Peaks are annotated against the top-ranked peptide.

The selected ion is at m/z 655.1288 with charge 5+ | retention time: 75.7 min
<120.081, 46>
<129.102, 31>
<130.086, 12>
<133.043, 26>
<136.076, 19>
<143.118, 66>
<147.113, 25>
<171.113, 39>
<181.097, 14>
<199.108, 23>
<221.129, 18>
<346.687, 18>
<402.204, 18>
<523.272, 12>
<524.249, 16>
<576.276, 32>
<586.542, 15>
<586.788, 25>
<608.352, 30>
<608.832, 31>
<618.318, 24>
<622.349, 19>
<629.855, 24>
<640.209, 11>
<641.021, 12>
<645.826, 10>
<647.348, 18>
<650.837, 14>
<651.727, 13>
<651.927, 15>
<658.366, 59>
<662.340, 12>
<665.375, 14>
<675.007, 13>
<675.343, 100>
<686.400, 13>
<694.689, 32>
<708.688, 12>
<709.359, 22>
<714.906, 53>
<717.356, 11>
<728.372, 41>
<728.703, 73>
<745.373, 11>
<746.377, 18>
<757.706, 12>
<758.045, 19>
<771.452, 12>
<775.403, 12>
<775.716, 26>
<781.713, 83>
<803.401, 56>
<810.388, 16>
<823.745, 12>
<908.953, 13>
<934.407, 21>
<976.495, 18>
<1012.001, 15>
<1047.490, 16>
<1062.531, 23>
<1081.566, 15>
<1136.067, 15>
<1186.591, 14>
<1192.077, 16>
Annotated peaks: 675.343 (b6), 803.401 (b7), 120.081 (Imm-F), 576.276 (b5), 129.102 (y1-H2O), 133.043 (Imm-C(cam)), 147.113 (y1), 1062.531 (y20²⁺), 709.359 (y14²⁺), 934.407 (y9), 758.045 (y21³⁺ M+1), 136.076 (Imm-Y), 647.348 (a6), 402.204 (b7²⁺), 976.495 (y18²⁺), 1047.490 (y10), 524.249 (y10²⁺), 651.927 (p-NH3⁵⁺ M+1), 1012.001 (y19²⁺), 1136.067 (y21²⁺), 1186.591 (y22²⁺), 651.727 (p-NH3⁵⁺), 675.007 (y19³⁺), 708.688 (y20³⁺), 823.745 (y23³⁺), 130.086 (y1-NH3), 757.706 (y21³⁺), 523.272 (y5), 775.403 (a7), 717.356 (y7)
Shortlist:
1. (+57.02)-SSRTSVQPTFTASQYRALSVLGC(+57.02)GHTSSTK (0.30)
Observed mass: 3270.608 Da

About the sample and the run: Digestion of the proteins employed trypsin. The instrument in this experiment was Orbitrap Exploris 480; ions were fragmented by HCD.